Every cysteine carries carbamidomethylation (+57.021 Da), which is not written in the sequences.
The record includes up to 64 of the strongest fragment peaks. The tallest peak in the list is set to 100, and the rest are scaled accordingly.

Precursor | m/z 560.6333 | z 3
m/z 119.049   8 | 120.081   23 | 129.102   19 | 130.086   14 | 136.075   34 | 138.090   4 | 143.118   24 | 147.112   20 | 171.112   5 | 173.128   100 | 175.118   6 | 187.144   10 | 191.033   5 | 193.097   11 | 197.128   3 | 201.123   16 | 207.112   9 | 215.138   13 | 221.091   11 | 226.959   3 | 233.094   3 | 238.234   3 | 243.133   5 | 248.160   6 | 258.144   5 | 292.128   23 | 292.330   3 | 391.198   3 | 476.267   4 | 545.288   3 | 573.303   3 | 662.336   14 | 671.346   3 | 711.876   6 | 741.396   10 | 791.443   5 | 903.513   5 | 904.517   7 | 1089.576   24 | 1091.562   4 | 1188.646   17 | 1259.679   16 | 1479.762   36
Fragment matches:
m/z 147.112: y1 +K
m/z 248.160: y2 +T
m/z 476.267: y4 +DL
m/z 662.336: y6 +GE
m/z 903.513: y8 +IK
m/z 1089.576: y10 +GE
m/z 545.288: y10++
m/z 1188.646: y11 +V
m/z 1259.679: y12 +A
m/z 711.876: y13++ +Y
m/z 1479.762: y14 +G
m/z 201.123: b2 +SL
m/z 258.144: b3 +G
m/z 129.102: y1-H2O
m/z 130.086: y1-NH3
m/z 573.303: b6-H2O
m/z 173.128: a2
m/z 143.118: int. LG-CO
m/z 171.112: int. LG
m/z 187.144: int. LT-CO
m/z 193.097: int. GY-CO
m/z 197.128: int. LT-H2O
m/z 215.138: int. LT
m/z 221.091: int. GY
m/z 243.133: int. EI
m/z 292.128: int. GYA
m/z 391.198: int. GYAV
m/z 136.075: imm(Y)
Best hit: SLGYAVGEIKGEDLTK
ID confidence: low, 50%
Could also be: SLGYAVGELKGEDLTK (low, 50%)
Leucine and isoleucine cannot be told apart here.
Precursor neutral mass: 1678.878 Da

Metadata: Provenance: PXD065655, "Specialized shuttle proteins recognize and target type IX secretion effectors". The sample originates from Flavobacterium johnsoniae. Cells cross-linked with DSSO, lysed in DDM, anti-GFP agarose pull-down, short SDS-PAGE stacking, in-gel trypsin digest; nanoLC C18 50 cm, Q Exactive Plus, data-dependent top-10 HCD, label-free quantification. Conditions of this sample: strain: CJ1827 (streptomycin-resistant derivative of ATCC 17061); material: cell lysate; medium: Casitone Yeast Extract (CYE); extract: anti-GFP co-immunoprecipitation after DSSO cross-linking. Digestion enzyme: trypsin. Instrument | Q Exactive Plus. Charge deconvolution was applied to those fragments whose charge was readable.